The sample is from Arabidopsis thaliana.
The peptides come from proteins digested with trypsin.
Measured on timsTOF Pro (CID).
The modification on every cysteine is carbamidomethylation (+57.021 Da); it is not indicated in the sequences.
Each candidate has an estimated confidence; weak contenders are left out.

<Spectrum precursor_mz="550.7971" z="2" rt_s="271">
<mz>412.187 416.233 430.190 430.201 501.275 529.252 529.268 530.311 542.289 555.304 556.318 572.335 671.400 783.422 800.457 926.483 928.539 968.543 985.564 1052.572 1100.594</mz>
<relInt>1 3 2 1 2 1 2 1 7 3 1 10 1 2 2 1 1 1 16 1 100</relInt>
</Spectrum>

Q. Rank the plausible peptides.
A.
- DGKEVPGSRR: 99%

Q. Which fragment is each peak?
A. [(572.335, "y5"), (671.400, "y6"), (800.457, "y7"), (928.539, "y8"), (985.564, "y9"), (430.190, "b4"), (529.268, "b5"), (926.483, "b9"), (555.304, "y5-NH3"), (783.422, "y7-NH3"), (968.543, "y9-NH3"), (412.187, "b4-H2O"), (501.275, "a5"), (542.289, "precursor-NH3^2+"), (1100.594, "precursor")]